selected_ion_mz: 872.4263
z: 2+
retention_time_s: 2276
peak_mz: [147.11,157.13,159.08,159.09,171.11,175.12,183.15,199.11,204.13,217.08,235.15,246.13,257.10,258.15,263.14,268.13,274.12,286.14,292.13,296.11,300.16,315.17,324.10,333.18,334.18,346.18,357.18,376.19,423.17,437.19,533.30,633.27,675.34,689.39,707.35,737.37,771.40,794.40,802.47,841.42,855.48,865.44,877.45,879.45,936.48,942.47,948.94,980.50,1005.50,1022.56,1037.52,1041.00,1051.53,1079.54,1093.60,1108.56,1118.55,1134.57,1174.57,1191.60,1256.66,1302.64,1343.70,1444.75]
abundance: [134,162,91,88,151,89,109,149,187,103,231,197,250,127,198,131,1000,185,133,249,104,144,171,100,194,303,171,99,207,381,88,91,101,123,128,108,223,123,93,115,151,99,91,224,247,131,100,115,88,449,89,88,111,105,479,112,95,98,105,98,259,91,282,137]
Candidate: SDPTSYAGYIED[+57.0215]LKK [less likely] or SDPTSYAGYIE[+57.0215]DLKK [less likely] or SDPTSYAGYIEDLK[+57.0215]K [less likely]
These differ only in where the modification sits.
Measured neutral mass: 1742.838 Da
Peak assignments (first sequence): 147.11 y1; 268.13 int(PTS-H2O); 286.14 int(PTS); 292.13 int(YAG); 334.18 int(GYI); 689.39 y5; 771.40 y13 2+; 802.47 y6; 1022.56 y8; 1093.60 y9; 1256.66 y10; 1343.70 y11; 1444.75 y12

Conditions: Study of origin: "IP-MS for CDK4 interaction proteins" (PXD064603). Organism: Homo sapiens. Experimental condition: strain: HEK-293T; material: cells; genotype: Flag empty vector; treatment: anti-Flag immunoprecipitation; time: 48 h after transfection; extract: Flag M2-agarose pull-down, SDS-PAGE. Proteins were proteolysed with trypsin. Instrument = Orbitrap Fusion Lumos; fragmentation = HCD.